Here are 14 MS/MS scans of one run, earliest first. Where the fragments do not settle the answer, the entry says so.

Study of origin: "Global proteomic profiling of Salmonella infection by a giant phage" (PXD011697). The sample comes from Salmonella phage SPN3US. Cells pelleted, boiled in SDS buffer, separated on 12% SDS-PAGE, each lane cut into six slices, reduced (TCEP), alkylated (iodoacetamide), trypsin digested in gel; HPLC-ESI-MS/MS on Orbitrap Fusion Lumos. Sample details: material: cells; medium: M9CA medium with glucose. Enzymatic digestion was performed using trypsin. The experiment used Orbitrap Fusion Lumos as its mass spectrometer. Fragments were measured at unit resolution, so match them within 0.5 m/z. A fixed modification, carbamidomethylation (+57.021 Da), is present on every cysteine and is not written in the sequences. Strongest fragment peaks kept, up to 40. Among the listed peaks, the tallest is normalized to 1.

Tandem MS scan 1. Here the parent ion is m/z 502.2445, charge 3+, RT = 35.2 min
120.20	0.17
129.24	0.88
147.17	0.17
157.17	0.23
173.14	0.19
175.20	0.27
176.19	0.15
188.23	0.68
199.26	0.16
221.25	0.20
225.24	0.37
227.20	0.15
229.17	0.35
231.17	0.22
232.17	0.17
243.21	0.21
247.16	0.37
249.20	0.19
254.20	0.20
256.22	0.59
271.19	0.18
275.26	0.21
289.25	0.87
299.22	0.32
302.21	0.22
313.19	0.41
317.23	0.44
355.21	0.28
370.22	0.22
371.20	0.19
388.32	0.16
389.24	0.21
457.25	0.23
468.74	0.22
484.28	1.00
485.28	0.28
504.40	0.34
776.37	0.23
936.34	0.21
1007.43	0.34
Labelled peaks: {"y1": 175.20, "y6": 776.37, "y7": 936.34, "y7++": 468.74, "y7+++": 313.19, "y8": 1007.43, "y8++": 504.40, "b3": 271.19, "a2": 129.24, "a3": 243.21, "b2 or y1-H2O": 157.17}
Hits:
1. GVNNIACTEENKR (prob. 0.99)
Calculated mass: 1503.7100 Da
Cleavages seen: 5 of 12
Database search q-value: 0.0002

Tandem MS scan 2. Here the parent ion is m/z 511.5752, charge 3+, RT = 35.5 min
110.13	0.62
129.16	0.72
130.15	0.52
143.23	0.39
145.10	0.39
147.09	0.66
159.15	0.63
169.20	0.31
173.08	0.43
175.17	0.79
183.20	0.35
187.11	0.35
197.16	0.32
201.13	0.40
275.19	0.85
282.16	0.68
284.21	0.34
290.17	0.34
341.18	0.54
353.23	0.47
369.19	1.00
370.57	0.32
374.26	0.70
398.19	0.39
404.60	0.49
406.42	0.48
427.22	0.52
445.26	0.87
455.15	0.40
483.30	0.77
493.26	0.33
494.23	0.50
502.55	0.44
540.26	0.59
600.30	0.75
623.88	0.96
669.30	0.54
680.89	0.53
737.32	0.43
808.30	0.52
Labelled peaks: {"y1": 147.09, "y3": 275.19, "y4": 374.26, "y5": 445.26, "y12++": 623.88, "y13++": 680.89, "b2": 173.08, "a2": 145.10, "immonium W": 159.15}
Hits:
1. DGNGDRAESWAVGAK (prob. 0.90)
Calculated mass: 1531.7015 Da
Cleavages seen: 6 of 14
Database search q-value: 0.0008

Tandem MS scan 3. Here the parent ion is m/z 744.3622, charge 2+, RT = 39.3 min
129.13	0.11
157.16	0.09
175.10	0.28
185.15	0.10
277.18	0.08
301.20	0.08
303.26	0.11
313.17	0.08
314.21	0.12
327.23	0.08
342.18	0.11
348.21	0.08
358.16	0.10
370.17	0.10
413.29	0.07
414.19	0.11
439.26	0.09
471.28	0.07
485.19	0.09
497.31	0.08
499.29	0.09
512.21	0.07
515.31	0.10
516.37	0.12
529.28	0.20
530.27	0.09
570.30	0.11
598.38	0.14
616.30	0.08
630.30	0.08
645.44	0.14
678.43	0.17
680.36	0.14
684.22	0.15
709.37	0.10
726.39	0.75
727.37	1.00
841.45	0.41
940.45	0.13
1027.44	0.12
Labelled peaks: {"y1": 175.10, "y2": 303.26, "y4": 529.28, "y5": 630.30, "y6": 727.37, "y7": 841.45, "y8": 940.45, "y9": 1027.44, "b2": 185.15, "b3": 314.21, "y3-H2O": 414.19, "y4-NH3": 512.21, "y6-H2O": 709.37, "a2 or y1-H2O": 157.16}
Hits:
1. LAEM[Oxidation]SVNPTPEQR (prob. 0.99)
Calculated mass: 1486.7086 Da
Cleavages seen: 10 of 12
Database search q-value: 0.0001

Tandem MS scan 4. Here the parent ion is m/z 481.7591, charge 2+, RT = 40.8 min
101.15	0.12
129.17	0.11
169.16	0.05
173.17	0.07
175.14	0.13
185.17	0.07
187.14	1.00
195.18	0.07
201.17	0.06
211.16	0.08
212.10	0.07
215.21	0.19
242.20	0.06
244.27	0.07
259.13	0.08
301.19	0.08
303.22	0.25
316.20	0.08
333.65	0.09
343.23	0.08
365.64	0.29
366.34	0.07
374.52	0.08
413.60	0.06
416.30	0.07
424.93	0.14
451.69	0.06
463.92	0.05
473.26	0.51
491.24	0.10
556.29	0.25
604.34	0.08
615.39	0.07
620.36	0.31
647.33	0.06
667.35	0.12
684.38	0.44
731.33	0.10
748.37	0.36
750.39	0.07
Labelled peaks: {"y1": 175.14, "y3": 303.22, "y4": 416.30, "y6": 620.36, "y7": 748.37, "b2": 215.21, "b3": 343.23, "y7-NH3": 731.33, "a2": 187.14}
Hits:
1. TLQM[Oxidation]GLGAR (prob. 0.99)
Calculated mass: 961.5015 Da
Cleavages seen: 5 of 8
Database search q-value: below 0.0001

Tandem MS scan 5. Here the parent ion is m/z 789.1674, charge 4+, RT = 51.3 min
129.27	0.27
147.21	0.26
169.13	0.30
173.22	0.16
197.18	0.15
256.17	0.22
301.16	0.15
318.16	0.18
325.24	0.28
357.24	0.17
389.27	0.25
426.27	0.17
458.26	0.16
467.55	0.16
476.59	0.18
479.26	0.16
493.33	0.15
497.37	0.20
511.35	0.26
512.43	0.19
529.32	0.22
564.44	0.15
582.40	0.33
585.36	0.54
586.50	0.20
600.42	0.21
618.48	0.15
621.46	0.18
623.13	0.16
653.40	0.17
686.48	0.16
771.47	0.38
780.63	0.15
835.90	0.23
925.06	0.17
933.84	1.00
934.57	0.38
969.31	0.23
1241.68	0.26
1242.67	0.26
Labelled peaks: {"y1": 147.21, "y4": 318.16, "y5": 389.27, "y7": 585.36, "y8": 686.48, "y14": 1241.68, "y14++": 621.46, "y17++": 771.47, "y18++": 835.90, "y20++": 933.84, "y21++": 969.31, "b2": 173.22, "b7": 618.48, "y4-NH3": 301.16, "b3-H2O": 256.17, "b4-H2O": 357.24, "b5-H2O": 458.26, "b6-H2O": 529.32, "y7 iso1": 586.50}
Hits:
1. ATTTTAAPTATASAAPVQTAKPAQASTTPVAGGGK (prob. 0.90)
Calculated mass: 3152.6313 Da
Cleavages seen: 12 of 34
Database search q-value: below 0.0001

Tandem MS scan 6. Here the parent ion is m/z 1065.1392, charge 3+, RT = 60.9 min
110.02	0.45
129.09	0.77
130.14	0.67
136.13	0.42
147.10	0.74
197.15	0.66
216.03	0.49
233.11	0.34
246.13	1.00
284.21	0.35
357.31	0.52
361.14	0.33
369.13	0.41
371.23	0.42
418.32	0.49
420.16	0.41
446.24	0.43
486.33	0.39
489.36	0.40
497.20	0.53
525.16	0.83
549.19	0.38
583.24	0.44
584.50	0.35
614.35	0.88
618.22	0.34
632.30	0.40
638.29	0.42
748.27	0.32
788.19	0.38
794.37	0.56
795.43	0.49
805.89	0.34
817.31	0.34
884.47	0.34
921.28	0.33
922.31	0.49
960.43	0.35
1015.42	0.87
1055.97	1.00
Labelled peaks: {"y1": 147.10, "y2": 246.13, "y3": 361.14, "y4": 418.32, "y6": 614.35, "y10": 960.43, "y15++": 788.19, "b3": 420.16, "b5": 638.29, "b7": 922.31, "y1-H2O": 129.09, "b4-H2O or y11++": 549.19, "immonium H": 110.02, "immonium Y": 136.13}
Hits:
1. CMQM[Oxidation]AM[Oxidation]HGVDTPIDYLNSHGTSTPVGDVK (prob. 0.75)
2. CM[Oxidation]QM[Oxidation]AMHGVDTPIDYLNSHGTSTPVGDVK (prob. 0.10)
The site of the modification is ambiguous.

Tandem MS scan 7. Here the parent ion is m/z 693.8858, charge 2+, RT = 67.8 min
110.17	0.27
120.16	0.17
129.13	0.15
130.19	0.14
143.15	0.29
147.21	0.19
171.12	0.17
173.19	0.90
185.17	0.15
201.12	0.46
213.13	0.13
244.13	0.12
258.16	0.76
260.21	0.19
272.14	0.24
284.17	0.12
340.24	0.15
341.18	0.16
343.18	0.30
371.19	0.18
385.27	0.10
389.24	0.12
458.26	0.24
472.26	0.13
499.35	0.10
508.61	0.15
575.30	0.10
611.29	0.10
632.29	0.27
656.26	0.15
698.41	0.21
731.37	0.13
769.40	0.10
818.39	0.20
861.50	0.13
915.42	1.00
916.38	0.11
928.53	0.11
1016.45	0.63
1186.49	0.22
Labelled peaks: {"y1": 147.21, "y2": 260.21, "y3": 389.24, "y4": 575.30, "y5": 632.29, "y6": 731.37, "y7": 818.39, "y8": 915.42, "y8++": 458.26, "y9": 1016.45, "y11": 1186.49, "b2": 201.12, "b3": 258.16, "b4": 371.19, "b5": 472.26, "b7": 656.26, "y1-H2O": 129.13, "a2": 173.19, "a4": 343.18, "y8 iso1": 916.38}
Hits:
1. SLGITPSVGWEIK (prob. 0.99)
Calculated mass: 1385.7555 Da
Cleavages seen: 11 of 12
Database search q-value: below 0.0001

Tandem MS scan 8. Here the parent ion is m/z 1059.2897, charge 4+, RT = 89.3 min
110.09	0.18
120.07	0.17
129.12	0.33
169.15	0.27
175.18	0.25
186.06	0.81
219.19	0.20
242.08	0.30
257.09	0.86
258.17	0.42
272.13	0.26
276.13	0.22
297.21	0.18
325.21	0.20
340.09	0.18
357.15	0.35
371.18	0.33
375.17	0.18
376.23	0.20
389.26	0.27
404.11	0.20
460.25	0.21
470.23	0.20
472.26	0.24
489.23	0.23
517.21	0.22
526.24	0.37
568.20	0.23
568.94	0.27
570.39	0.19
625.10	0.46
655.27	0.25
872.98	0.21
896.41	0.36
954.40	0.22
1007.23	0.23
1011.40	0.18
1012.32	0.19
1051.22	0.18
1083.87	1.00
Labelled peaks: {"y1": 175.18, "y2": 276.13, "y3": 389.26, "y4": 526.24, "y5": 655.27, "y7": 896.41, "y8": 1011.40, "y9++": 570.39, "y26+++": 1051.22, "y27+++": 1083.87, "b2": 186.06, "b3": 257.09, "b3++": 129.12, "b4": 404.11, "b5": 517.21, "y3-H2O": 371.18, "a5": 489.23, "immonium H": 110.09, "immonium F": 120.07}
Hits:
1. GQAFLQEVLPPQHHCLHQLWSSLSTAEKDQLEHITR (prob. 0.90)
Calculated mass: 4233.1178 Da
Cleavages seen: 14 of 35
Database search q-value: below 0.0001

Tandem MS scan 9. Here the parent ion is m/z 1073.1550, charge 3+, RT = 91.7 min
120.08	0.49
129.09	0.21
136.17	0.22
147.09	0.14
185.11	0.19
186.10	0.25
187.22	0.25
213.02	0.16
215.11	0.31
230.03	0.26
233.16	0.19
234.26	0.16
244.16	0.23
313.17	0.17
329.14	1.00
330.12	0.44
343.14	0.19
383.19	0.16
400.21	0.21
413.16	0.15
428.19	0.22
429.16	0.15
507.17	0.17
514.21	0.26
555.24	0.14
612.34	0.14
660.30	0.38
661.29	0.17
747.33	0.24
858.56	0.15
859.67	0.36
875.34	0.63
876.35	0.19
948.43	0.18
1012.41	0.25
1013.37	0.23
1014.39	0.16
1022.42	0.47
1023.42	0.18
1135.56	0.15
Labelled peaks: {"y1": 147.09, "y6": 660.30, "y7": 747.33, "y9": 875.34, "y10": 1022.42, "y11": 1135.56, "b5": 514.21, "y1-H2O": 129.09, "y3-H2O": 329.14, "b3-NH3": 313.17, "immonium F": 120.08, "immonium Y": 136.17, "y6 iso1": 661.29, "y9 iso1": 876.35, "y10 iso1": 1023.42}
Hits:
1. KSNPSPYM[Oxidation]FFM[Oxidation]QDNDFTLFGASPESSLK (prob. 0.90)
Calculated mass: 3216.4420 Da
Cleavages seen: 7 of 27
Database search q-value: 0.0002

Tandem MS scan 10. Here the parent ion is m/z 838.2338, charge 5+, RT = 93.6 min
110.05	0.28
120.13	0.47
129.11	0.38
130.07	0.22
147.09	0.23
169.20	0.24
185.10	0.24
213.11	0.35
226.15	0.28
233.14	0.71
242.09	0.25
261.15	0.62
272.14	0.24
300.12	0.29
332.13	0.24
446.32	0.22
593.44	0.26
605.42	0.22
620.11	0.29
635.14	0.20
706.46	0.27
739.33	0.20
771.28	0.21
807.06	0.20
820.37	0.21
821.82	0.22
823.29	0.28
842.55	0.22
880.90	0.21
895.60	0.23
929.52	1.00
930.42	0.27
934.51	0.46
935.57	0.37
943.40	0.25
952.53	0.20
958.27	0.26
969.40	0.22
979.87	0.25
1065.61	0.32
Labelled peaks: {"y1": 147.09, "y4": 446.32, "y12++": 605.42, "y14++": 706.46, "y17++": 880.90, "y18++": 929.52, "b2": 261.15, "b3": 332.13, "b12++": 635.14, "b17++": 895.60, "b20++": 1065.61, "y1-H2O": 129.11, "y3-NH3": 300.12, "a2": 233.14, "immonium H": 110.05, "immonium F": 120.13}
Hits:
1. LFAQGATLDLTHPHVMGILNVTPDSFSDGGAHNTLIEAVK (prob. 0.90)
Calculated mass: 4186.1157 Da
Cleavages seen: 11 of 39
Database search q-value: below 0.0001

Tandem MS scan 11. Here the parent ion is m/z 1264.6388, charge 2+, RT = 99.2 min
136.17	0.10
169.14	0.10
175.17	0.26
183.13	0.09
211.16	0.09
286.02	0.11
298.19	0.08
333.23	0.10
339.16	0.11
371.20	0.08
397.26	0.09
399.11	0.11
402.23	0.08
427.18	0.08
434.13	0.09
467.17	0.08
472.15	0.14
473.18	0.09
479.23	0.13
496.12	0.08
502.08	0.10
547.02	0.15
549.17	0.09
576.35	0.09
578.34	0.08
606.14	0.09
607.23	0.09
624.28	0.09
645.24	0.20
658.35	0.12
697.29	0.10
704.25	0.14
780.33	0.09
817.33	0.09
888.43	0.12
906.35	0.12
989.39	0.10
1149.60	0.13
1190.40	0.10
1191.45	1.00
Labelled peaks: {"y2": 333.23, "y4": 576.35, "y5": 704.25, "y6": 817.33, "y7": 888.43, "y8": 989.39, "b4": 286.02, "b6": 496.12, "b7": 624.28, "b9": 780.33, "b6-NH3": 479.23, "b7-H2O": 606.14, "b7-NH3": 607.23}
Hits:
1. GGGNPLQGVM[Oxidation]GSLGGLQTAIQNEWK (prob. 0.90)
Calculated mass: 2527.2489 Da
Cleavages seen: 10 of 24
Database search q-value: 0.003

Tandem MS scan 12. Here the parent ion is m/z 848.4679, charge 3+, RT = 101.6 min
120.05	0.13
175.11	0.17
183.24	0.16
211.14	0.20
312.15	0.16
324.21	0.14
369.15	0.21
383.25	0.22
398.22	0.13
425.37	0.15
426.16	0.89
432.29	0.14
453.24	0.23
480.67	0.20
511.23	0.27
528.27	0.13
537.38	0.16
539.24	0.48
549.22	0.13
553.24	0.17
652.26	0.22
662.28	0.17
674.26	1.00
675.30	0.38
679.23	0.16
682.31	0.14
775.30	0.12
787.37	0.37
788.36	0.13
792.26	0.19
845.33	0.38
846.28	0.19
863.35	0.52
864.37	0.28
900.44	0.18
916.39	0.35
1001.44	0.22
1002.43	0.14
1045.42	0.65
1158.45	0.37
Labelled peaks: {"y7": 674.26, "y8": 787.37, "y9": 900.44, "y10": 1001.44, "b6": 679.23, "b8": 863.35, "b8++": 432.29, "b9++": 480.67, "b10++": 537.38, "b5-NH3": 549.22, "b6-NH3": 662.28, "b7-NH3": 775.30, "b8-H2O": 845.33, "b7 or y16++": 792.26, "y7 iso1": 675.30, "y8 iso1": 788.36, "b8-H2O iso1": 846.28, "b8 iso1": 864.37, "y10 iso1": 1002.43}
Hits:
1. QHNDAILAPLIEAGVTLLPNTSGAK (prob. 0.90)
Calculated mass: 2542.3755 Da
Cleavages seen: 8 of 24
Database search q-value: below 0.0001

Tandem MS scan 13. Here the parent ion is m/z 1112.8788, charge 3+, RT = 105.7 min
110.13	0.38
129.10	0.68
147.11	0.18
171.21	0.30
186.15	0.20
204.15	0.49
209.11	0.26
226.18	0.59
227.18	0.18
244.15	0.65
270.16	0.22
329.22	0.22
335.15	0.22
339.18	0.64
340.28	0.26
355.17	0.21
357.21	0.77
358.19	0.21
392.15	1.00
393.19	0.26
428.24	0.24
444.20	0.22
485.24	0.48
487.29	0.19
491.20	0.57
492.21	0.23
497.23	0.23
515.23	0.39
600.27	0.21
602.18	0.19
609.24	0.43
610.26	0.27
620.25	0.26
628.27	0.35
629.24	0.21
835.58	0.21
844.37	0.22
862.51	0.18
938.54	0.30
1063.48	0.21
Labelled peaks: {"y1": 147.11, "y2": 204.15, "y3": 335.15, "y4": 392.15, "y5": 491.20, "y6": 620.25, "y8": 862.51, "y16++": 835.58, "b2": 244.15, "b3": 357.21, "b4": 444.20, "b5": 515.23, "b6": 628.27, "b8": 844.37, "b17++": 938.54, "y1-H2O": 129.10, "y2-H2O": 186.15, "b3-H2O": 339.18, "b5-H2O": 497.23, "a3": 329.22, "a5": 487.29, "immonium H": 110.13, "b3 iso1": 358.19, "y4 iso1": 393.19, "y5 iso1": 492.21}
Hits:
1. DKLSAITDWSAENVHHAIQATADELEVGMGK (prob. 0.99)
Calculated mass: 3335.6092 Da
Cleavages seen: 15 of 30
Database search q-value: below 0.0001

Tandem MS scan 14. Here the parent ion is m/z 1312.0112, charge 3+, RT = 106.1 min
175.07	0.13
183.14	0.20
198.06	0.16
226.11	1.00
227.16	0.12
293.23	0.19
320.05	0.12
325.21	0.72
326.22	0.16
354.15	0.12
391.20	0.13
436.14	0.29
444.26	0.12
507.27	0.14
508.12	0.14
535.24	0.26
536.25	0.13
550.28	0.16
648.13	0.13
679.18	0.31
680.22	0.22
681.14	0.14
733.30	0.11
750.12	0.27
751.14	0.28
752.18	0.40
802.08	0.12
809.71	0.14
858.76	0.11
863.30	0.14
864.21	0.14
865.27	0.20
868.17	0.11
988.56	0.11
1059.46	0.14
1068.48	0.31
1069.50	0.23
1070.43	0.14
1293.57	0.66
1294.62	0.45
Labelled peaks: {"y1": 175.07, "y11": 1068.48, "y13": 1293.57, "y16++": 809.71, "b2": 293.23, "b7": 802.08, "b9": 1059.46, "b19-H2O++ or b8": 988.56, "y11 iso1": 1069.50, "y13 iso1": 1294.62}
Hits:
1. YEVTATHWAFTDGDGTLAGLPLPQVPQPNAATALAALR (prob. 0.60)